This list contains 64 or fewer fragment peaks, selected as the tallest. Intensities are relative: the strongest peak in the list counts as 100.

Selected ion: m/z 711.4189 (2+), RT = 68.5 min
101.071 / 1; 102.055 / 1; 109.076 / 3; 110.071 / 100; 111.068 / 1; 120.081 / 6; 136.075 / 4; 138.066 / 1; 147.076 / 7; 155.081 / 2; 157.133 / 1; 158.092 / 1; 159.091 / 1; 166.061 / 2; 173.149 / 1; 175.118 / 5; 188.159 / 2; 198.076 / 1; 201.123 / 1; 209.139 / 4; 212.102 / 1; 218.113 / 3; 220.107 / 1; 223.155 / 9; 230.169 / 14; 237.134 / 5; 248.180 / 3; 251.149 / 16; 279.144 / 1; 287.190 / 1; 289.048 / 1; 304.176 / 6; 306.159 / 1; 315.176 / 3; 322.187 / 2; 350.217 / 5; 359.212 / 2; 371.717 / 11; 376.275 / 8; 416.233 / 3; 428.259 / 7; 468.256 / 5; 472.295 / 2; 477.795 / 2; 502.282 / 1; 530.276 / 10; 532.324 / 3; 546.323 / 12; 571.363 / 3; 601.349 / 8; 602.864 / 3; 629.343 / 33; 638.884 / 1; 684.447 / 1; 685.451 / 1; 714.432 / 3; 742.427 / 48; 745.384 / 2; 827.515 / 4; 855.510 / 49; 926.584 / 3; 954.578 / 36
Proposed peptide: (+229.16)-GENVLLVHLAQ
Assignment confidence: confident
Modified residues: a TMT 6/10/11-plex tag on the N-terminus | Molecular formula: C61[13C]4H109N16[15N]O18 | Calculated mass: 1420.8241 Da | Mass error: -0.6 ppm | Bond coverage: 10 of 10 | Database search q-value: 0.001 | Source protein: U7 snRNA-associated Sm-like protein LSm11 (Lsm11, Q8BUV6) | Residues: 351-361 | Species: Mus musculus | Precursor neutral mass: 1420.823 Da | Stretches of unproven order: none
What each peak is: Imm-Q 101.071; Imm-E 102.055; Imm-H 110.071; y(1) 147.076; int. VH-CO 209.139; y(2) 218.113; int. HL-CO 223.155; cleaved tag 230.169; int. VH 237.134; int. HL 251.149; b(1) 287.190; int. HLA 322.187; int. LVH 350.217; b(2) 416.233; y(4) 468.256; a(3) 502.282; b(3) 530.276; b(8) 2+ 546.323; a(4) 601.349; b(9) 2+ 602.864; b(4) 629.343; a(5) 714.432; b(5) 742.427; a(6) 827.515; b(6) 855.510; a(7) 926.584; b(7) 954.578

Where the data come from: The sample originates from Mus musculus. Experimental condition: material: CD4+ T cell blasts; extract: streptavidin affinity purification; mixed: p110δ-AviTag vs control pull-down, unstimulated vs TCR-stimulated. Digestion protease: trypsin. The spectra come from Q Exactive Plus, and fragmentation was by HCD.